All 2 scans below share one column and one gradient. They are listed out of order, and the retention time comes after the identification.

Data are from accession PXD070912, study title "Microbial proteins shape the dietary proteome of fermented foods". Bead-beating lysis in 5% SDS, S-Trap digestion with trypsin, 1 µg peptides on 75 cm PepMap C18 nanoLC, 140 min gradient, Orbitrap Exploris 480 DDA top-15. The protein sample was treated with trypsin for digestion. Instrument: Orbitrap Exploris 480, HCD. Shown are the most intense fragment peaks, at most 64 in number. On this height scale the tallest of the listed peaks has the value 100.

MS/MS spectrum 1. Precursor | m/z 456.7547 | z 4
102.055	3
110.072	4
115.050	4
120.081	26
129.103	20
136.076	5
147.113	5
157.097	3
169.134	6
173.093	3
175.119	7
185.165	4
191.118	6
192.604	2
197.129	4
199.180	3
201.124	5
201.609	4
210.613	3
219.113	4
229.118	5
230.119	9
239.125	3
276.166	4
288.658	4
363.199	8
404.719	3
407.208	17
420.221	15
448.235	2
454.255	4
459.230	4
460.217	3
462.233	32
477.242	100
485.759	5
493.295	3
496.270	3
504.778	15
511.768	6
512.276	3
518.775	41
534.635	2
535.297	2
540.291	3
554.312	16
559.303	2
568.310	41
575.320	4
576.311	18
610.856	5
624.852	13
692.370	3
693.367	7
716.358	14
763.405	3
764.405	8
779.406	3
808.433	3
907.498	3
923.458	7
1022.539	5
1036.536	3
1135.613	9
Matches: {"IDKSQVHEVVLVGGSTR": "98%"}
Annotation:
- 175.119: y1 +R
- 276.166: y2 +T
- 363.199: y3 +S
- 420.221: y4 +G
- 210.613: y4++
- 477.242: y5 +G
- 239.125: y5++
- 576.311: y6 +V
- 288.658: y6++
- 229.118: b2 +ID
- 808.433: b7
- 404.719: b7++
- 1036.536: b9 +EV
- 518.775: b9++
- 1135.613: b10 +V
- 568.310: b10++
- 624.852: b11++ +L
- 201.609: y4-H2O++
- 459.230: y5-H2O
- 460.217: y5-NH3
- 230.119: y5-H2O++
- 559.303: b10-H2O++
- 201.124: a2
- 115.050: internal-GG
- 129.103: internal-VG-CO
- 157.097: internal-VG
- 102.055: Imm-E
- 110.072: Imm-H
RT (min): 52.2

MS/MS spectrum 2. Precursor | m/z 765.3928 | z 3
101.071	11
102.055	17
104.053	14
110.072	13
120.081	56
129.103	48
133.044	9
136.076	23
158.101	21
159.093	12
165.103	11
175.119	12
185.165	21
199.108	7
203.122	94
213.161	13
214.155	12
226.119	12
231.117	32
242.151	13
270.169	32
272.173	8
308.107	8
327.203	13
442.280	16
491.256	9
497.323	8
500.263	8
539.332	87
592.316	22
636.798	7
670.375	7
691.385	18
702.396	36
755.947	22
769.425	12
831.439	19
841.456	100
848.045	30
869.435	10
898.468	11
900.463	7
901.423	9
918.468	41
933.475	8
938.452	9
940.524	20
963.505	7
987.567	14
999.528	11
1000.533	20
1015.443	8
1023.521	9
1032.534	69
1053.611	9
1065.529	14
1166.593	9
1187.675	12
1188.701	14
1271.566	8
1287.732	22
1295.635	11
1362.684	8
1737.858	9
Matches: {"MVPTKPM[+15.9949]VVETFSEYPPLGR": "99%"}
Annotation:
- 175.119: y1 +R
- 442.280: y4 +PLG
- 539.332: y5 +P
- 270.169: y5++
- 702.396: y6 +Y
- 831.439: y7 +E
- 918.468: y8 +S
- 1065.529: y9 +F
- 1166.593: y10 +T
- 1295.635: y11 +E
- 1737.858: y15
- 869.435: y15++
- 933.475: y16++ +K
- 1032.534: y18++ +PT
- 231.117: b2 +MV
- 900.463: b8
- 999.528: b9 +V
- 1000.533: y18-CH4SO++
- 1023.521: b18-NH3++
- 203.122: a2
- 199.108: internal-PT
- 327.203: internal-PTK
- 102.055: Imm-E
- 104.053: Imm-M
- 120.081: Imm-F
- 136.076: Imm-Y
RT (min): 76.0